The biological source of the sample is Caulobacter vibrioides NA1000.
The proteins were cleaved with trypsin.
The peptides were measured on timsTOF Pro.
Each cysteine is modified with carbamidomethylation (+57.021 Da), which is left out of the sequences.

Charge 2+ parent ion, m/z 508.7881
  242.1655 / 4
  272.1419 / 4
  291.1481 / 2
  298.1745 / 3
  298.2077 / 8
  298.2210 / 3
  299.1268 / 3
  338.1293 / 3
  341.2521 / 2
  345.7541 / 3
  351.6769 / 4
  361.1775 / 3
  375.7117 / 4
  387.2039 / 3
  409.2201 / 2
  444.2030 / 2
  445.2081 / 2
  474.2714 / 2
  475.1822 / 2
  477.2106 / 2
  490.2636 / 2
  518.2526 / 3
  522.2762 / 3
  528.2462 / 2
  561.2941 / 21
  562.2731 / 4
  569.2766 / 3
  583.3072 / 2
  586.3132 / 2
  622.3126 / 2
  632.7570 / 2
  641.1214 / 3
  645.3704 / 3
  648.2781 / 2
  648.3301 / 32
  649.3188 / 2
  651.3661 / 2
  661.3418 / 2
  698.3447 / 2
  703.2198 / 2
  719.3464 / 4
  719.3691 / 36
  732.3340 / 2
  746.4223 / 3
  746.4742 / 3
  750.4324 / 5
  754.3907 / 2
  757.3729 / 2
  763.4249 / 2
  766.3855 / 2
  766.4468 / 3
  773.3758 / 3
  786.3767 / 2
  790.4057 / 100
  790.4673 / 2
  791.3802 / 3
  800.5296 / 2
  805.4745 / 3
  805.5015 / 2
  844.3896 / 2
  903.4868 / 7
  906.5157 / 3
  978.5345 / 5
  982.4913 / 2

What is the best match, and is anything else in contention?
  LIAASSLADR: 99%

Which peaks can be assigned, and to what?
ion	m/z
y8	790.41
y7	719.37
y6	648.33
y5	561.29
b3	298.21
y9	903.49
y7-NH3(2+)	351.68
y3	361.18
y8-NH3	773.38
y4	474.27

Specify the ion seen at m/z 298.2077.
The peak at m/z 298.2077 belongs to b3, i.e. the first 3 residues (LIA), charge 1+.

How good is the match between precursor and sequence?
From the calculated m/z, 508.7904, an error of -4.5 ppm follows.

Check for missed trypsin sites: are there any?
Missed cleavages: none.

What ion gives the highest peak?
Ion: y8. m/z: 790.4057. Corresponds to the last 8 residues (AASSLADR), charge 1+.